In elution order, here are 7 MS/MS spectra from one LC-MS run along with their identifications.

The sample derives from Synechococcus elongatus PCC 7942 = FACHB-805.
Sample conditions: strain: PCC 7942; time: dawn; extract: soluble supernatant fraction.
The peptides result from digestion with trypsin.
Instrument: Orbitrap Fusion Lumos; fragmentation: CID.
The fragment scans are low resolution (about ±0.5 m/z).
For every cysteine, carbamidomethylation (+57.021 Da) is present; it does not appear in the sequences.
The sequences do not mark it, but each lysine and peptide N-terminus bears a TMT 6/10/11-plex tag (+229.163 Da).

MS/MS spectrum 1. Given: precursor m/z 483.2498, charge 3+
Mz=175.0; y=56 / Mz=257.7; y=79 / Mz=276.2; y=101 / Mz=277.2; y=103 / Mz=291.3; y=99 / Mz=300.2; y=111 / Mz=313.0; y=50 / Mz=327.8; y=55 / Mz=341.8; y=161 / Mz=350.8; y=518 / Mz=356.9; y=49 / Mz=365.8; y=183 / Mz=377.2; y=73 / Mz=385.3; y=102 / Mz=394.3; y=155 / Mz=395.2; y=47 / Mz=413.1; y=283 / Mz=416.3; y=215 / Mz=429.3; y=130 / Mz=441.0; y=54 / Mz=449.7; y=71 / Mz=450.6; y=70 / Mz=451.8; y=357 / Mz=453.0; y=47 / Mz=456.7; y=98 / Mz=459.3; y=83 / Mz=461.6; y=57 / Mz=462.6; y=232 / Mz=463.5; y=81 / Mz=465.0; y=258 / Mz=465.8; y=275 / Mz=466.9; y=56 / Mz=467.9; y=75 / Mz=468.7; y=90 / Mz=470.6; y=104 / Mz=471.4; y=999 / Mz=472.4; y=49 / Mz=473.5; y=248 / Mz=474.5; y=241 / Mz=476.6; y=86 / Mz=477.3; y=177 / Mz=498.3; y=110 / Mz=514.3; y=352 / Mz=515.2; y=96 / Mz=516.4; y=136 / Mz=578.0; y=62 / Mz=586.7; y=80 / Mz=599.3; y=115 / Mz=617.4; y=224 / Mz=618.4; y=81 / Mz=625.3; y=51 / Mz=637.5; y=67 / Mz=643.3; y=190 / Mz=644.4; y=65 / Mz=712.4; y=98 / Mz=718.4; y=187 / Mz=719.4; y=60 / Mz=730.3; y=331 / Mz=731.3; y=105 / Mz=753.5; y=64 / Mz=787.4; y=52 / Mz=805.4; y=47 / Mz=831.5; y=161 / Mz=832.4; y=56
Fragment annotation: y1 +R 175.0, y2 +T 276.2, y3 +H 413.1, y4 +T 514.3, y4^2 257.7, y5 +E 643.3, y6 +S 730.3, y6^2 365.8, y7 +T 831.5, y7^2 416.3, b2 +AQ 429.3, b3 +S 516.4, b4 +T 617.4, b5 +T 718.4, b6 +S 805.4, b7^2 +E 467.9, b10^2 +THT 637.5, y5-18 625.3, y6-18 712.4, b3-18 498.3, b4-18 599.3, b5-18^2 350.8, b6-18^2 394.3, precursor-18^3 477.3, y4 iso1 515.2, b4 iso1 618.4, y5 iso1 644.4, b5 iso1 719.4, y6 iso1 731.3, y7 iso1 832.4
Sequence: AQSTTSETHTR (confident)
Precursor error: +0.7 ppm; Matched intensity: 49%; Protein: Fructose-1,6-bisphosphatase class 1 (fbp, Q59943); Taxon: Synechococcus elongatus

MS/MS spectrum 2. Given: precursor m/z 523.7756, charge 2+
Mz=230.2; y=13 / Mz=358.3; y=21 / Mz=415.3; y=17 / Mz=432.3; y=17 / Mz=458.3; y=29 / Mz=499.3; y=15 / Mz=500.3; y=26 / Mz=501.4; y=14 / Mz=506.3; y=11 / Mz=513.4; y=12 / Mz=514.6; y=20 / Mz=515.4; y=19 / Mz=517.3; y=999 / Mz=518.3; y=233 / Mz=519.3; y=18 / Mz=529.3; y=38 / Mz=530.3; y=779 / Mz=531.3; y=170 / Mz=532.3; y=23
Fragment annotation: y5 517.3, b1 +Q 358.3, b3 +GD 530.3, y5-17 500.3, y5 iso1 518.3, b3 iso1 531.3
Sequence: QGDPGSTR (probable)
Precursor error: +1.1 ppm; Matched intensity: 90%; Protein: Protein translocase subunit SecA (secA, Q55357); Taxon: Synechococcus elongatus

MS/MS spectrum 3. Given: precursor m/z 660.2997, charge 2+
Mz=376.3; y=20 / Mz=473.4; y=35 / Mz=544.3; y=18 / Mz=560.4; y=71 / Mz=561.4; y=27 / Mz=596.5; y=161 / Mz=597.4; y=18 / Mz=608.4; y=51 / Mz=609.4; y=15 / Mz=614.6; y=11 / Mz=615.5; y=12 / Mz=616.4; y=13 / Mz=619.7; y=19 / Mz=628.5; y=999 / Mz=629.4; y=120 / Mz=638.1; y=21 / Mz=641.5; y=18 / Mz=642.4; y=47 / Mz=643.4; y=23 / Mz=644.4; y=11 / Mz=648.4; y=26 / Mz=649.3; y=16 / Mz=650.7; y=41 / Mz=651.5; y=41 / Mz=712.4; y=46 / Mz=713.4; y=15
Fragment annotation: y5 608.4, b4 712.4, precursor-18^2 651.5, y5 iso1 609.4, b4 iso1 713.4
Sequence: M(ox)GYDSAM(ox)QR (probable)
Precursor error: -0.0 ppm; Matched intensity: 9%

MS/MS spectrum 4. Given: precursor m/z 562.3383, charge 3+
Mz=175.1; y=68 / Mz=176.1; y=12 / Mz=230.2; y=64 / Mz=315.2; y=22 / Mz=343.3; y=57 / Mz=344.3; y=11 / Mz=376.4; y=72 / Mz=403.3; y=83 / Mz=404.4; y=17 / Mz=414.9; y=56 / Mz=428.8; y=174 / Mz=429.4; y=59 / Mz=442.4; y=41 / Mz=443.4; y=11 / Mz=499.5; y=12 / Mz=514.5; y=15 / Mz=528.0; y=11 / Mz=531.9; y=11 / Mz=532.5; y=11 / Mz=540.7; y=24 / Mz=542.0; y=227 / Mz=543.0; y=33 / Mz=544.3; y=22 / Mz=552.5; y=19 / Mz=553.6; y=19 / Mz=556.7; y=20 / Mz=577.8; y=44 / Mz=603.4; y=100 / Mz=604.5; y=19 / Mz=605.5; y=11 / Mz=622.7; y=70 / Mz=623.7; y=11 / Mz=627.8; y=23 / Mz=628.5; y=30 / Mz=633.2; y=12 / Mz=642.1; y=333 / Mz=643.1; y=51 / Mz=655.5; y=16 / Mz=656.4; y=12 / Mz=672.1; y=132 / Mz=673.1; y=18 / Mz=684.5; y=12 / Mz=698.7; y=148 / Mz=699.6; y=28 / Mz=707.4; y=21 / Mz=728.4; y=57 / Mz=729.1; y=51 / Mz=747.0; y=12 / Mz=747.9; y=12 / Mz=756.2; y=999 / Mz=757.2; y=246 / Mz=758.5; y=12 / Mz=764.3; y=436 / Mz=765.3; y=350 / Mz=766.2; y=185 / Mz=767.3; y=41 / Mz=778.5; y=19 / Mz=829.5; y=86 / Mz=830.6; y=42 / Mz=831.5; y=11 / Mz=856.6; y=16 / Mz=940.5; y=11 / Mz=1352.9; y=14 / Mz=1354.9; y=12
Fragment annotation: y1 +R 175.1, y3 +ID 403.3, y5 +AE 603.4, y7 +PE 829.5, y9^2 +GK 622.7, y10^2 +V 672.1, b1 +L 343.3, b2 +V 442.4, b4 +GK 856.6, b4^2 428.8, b6^2 +PE 542.0, b8^2 +AE 642.1, b9^2 +I 698.7, b10^2 +D 756.2, a1 315.2, precursor-18^3 556.7, y3 iso1 404.4, b2 iso1 443.4, y5 iso1 604.5, y7 iso1 830.6
Sequence: LVGKPEAEIDR (confident)
Precursor error: +0.3 ppm; Matched intensity: 55%

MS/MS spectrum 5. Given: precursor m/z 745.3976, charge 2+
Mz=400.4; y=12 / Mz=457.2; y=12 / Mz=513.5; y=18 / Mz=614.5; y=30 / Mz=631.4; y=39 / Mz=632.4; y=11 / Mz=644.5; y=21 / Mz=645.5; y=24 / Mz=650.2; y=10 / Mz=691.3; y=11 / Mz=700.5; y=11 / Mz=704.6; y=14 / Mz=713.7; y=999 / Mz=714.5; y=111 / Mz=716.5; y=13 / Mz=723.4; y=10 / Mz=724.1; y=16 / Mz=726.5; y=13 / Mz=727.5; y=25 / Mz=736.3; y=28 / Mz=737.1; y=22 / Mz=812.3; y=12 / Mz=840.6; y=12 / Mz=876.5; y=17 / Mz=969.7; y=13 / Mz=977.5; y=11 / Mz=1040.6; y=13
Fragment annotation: b4 614.5, b7 +PEE 969.7
Sequence: GLITPEEAAGM(ox)R (probable)
Precursor error: -0.2 ppm; Matched intensity: 3%

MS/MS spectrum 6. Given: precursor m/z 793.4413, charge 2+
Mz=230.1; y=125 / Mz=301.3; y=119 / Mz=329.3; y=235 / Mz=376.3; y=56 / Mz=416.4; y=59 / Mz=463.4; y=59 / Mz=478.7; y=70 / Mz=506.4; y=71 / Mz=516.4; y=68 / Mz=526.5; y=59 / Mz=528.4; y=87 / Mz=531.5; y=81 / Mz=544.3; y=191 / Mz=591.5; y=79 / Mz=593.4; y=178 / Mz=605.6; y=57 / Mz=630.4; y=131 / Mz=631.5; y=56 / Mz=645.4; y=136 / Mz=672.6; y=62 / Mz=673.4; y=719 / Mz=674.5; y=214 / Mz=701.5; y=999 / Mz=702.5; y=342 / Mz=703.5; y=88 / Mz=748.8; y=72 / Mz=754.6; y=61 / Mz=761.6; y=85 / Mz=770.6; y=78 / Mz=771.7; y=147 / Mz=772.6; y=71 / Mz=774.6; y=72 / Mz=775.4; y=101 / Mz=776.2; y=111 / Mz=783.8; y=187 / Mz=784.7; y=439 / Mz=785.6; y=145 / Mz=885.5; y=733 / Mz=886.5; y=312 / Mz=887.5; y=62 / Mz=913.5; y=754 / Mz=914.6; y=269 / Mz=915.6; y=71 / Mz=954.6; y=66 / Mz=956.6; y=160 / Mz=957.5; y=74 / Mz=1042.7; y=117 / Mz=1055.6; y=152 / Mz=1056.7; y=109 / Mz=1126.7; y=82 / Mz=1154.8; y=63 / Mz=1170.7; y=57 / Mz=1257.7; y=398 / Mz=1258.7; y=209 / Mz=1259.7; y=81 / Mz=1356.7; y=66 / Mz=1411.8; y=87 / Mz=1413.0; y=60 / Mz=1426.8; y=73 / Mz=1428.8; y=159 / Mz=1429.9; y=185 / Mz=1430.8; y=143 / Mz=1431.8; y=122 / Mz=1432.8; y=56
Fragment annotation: y5 531.5, y6 +V 630.4, y7 +A 701.5, y9 +PD 913.5, y10 +E 1042.7, y11 +Q 1170.7, y12 +S 1257.7, b1 +V 329.3, b2 +S 416.4, b3 +Q 544.3, b4 +E 673.4, b5 +P 770.6, b6 +D 885.5, b7 +A 956.6, b8 +V 1055.6, b9 +A 1126.7, b12 +TAI 1411.8, b3-18 526.5, a1 301.3, a3 516.4, a4 645.4, precursor-18^2 784.7, y6 iso1 631.5, b4 iso1 674.5, y7 iso1 702.5, b6 iso1 886.5, y9 iso1 914.6, b7 iso1 957.5, b8 iso1 1056.7, y12 iso1 1258.7, b12 iso1 1413.0
Sequence: VSQEPDAVATAIR (confident)
Precursor error: +0.4 ppm; Matched intensity: 71%

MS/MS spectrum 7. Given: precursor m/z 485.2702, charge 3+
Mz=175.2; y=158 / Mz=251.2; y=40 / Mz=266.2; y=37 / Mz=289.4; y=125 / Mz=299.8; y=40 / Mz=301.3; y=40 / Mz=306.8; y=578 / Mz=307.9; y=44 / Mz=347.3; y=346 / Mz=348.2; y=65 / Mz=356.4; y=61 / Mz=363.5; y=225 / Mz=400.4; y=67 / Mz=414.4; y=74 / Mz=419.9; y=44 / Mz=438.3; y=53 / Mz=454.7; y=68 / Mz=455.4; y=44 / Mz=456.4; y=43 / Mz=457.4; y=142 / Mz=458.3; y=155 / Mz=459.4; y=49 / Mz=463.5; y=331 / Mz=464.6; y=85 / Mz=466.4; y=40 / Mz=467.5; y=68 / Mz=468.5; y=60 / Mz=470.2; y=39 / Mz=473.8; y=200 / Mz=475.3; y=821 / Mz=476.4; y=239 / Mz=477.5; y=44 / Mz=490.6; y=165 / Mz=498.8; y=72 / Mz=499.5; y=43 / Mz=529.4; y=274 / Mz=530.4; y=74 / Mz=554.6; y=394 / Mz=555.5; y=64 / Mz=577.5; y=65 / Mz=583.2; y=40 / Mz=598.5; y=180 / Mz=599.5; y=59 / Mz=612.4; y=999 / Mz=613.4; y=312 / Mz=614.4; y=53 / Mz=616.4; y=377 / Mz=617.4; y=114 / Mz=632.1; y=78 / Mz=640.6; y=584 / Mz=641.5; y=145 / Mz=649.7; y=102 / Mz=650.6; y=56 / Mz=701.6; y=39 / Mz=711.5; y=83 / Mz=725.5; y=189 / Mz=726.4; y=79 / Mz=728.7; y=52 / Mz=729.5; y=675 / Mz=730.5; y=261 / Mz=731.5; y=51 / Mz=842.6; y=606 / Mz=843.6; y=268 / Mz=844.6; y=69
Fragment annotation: y1 +R 175.2, y3 +GD 347.3, y4 +Q 475.3, y5 +H 612.4, y5^2 306.8, y6 +L 725.5, y6^2 363.5, y7^2 +L 419.9, y8^2 +S 463.5, y10^2 +VE 577.5, b1 +A 301.3, b2 +V 400.4, b3 +E 529.4, b4 +S 616.4, b5 +L 729.5, b6 +L 842.6, b7^2 +H 490.6, b8^2 +Q 554.6, b10^2 +GD 640.6, y4-18 457.4, y4-17 458.3, b4-18 598.5, b5-18 711.5, y4-17 iso1 459.4, y4 iso1 476.4, b3 iso1 530.4, b4-18 iso1 599.5, y5 iso1 613.4, b4 iso1 617.4, y6 iso1 726.4, b5 iso1 730.5, b6 iso1 843.6
Sequence: AVESLLHQGDR (confident)
Precursor error: -0.0 ppm; Matched intensity: 81%